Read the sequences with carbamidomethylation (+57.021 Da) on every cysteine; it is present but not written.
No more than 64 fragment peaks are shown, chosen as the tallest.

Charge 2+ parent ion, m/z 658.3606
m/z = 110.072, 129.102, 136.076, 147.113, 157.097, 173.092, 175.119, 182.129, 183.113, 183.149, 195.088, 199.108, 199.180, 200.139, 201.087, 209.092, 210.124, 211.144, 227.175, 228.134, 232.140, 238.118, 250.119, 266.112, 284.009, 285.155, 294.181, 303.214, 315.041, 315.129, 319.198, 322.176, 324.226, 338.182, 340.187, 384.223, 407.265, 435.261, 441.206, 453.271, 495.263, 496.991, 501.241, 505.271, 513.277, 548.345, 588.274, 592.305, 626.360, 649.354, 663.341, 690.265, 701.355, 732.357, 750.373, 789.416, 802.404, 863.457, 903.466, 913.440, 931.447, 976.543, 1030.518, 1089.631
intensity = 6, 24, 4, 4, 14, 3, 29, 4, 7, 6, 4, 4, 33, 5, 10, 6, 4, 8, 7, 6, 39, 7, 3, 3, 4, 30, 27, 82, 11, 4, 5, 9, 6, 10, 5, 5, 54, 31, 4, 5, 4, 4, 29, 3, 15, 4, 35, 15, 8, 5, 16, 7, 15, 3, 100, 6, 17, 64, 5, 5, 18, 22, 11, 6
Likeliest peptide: EPIIISASSDKR - fairly confident
PTMs: none
Theoretical neutral mass: 1314.7143 Da
Precursor error: -5.8 ppm
Protein's organism: Homo sapiens
Fragment assignments: 175.12 -> y1+, 183.15 -> internal-PI-CO, 199.11 -> a2+, 199.18 -> internal-II-CO, 209.09 -> b2-H2O+, 211.14 -> internal-PI, 227.18 -> internal-II, 303.21 -> y2+, 322.18 -> b3-H2O+, 324.23 -> internal-PII, 340.19 -> b3+, 435.26 -> b4-H2O+, 453.27 -> b4+, 505.27 -> y4+, 548.35 -> b5-H2O+, 592.31 -> y5+, 649.35 -> prec-H2O++, 663.34 -> y6+, 732.36 -> y7-H2O+, 750.37 -> y7+, 863.46 -> y8+, 976.54 -> y9+, 1089.63 -> y10+

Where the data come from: The sample was taken from Homo sapiens. Precursor fragmentation: HCD.